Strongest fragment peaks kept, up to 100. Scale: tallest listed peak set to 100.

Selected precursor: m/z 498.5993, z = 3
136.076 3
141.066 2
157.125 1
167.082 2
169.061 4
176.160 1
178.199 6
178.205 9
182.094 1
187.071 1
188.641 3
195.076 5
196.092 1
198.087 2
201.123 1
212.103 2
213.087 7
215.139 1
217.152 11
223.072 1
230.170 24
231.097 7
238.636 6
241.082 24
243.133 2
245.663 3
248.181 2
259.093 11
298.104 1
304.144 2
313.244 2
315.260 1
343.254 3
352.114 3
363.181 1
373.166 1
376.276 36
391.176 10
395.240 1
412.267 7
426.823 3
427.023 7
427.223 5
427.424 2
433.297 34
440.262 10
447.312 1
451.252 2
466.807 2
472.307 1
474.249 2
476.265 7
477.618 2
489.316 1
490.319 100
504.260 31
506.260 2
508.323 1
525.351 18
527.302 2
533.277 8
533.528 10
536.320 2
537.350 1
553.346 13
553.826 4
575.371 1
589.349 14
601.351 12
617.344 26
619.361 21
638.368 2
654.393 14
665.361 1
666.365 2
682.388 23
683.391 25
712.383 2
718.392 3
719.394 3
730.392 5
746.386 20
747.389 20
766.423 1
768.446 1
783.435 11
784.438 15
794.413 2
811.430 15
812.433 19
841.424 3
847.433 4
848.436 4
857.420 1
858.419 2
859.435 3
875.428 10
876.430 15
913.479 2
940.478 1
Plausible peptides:
#1 RM(+15.99)SLIEEEGGK(+229.16), confident
Modified residues: oxidation on M2 and a TMT 6/10/11-plex tag on K11
Calculated monoisotopic mass: 1492.7758 Da
Precursor error: +0.2 ppm
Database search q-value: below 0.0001
From protein: Glycogen phosphorylase, liver form (Pygl, Q9ET01)
Location: 428-438
Organism: Mus musculus
Observed mass: 1492.776 Da
Order taken from the database: R1-M2
Identified fragments:
m/z 376.28: y1
m/z 188.64: y1++
m/z 433.30: y2
m/z 217.15: y2++
m/z 490.32: y3
m/z 245.66: y3++
m/z 619.36: y4
m/z 304.14: b2
m/z 391.18: b3
m/z 196.09: b3++
m/z 504.26: b4
m/z 617.34: b5
m/z 746.39: b6
m/z 875.43: b7
m/z 472.31: y3-H2O
m/z 601.35: y4-H2O
m/z 730.39: y5-H2O
m/z 859.44: y6-H2O
m/z 373.17: b3-H2O
m/z 440.26: b4-CH4SO
m/z 553.35: b5-CH4SO
m/z 682.39: b6-CH4SO
m/z 811.43: b7-CH4SO
m/z 857.42: b7-H2O
m/z 940.48: b8-CH4SO
m/z 363.18: a3
m/z 476.27: a4
m/z 589.35: a5
m/z 718.39: a6
m/z 847.43: a7
m/z 169.06: internal EG-H2O
m/z 187.07: internal EG
m/z 201.12: internal SL
m/z 215.14: internal IE-CO
m/z 231.10: internal EE-CO
m/z 241.08: internal EE-H2O
m/z 243.13: internal IE
m/z 259.09: internal EE
m/z 230.17: intact tag

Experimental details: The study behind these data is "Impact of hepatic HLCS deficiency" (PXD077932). The sample was prepared from Mus musculus. Conditions of this sample: run type: fraction series; material: liver; genotype: Hlcs floxed; time: 24 h fasted; tmt mix: eGFP-injected control and iCre-injected Hlcs liver knockout; fraction: 3. The sample was digested using trypsin. Precursors were fragmented using HCD; instrument: Orbitrap Fusion Lumos.